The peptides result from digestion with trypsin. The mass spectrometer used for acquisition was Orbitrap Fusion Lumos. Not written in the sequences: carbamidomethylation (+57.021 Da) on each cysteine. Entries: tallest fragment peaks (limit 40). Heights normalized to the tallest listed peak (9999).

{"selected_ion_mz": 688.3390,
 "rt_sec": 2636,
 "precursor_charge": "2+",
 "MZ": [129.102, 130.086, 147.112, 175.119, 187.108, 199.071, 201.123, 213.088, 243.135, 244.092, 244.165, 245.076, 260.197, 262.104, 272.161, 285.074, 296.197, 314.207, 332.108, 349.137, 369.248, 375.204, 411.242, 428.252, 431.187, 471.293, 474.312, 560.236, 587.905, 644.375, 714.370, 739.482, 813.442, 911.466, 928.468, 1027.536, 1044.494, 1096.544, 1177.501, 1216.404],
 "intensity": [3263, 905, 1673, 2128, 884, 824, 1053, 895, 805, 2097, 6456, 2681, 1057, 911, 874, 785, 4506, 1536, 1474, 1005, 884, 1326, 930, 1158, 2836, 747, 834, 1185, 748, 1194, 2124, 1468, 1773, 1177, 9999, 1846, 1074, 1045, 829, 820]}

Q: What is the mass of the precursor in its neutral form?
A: Multiplying (m/z − 1.00728) by 2 gives a neutral mass of 1374.663 Da.

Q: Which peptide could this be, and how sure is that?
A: KLQTENVDVSQD, probability 99%

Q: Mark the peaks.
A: 928.468 is b8, 245.076 is y2-NH3, 714.370 is b6, 244.092 is y2-H2O, 1027.536 is b9, 813.442 is b7, 332.108 is y3-NH3, 1096.544 is b10-H2O, 349.137 is y3, 262.104 is y2, 471.293 is b4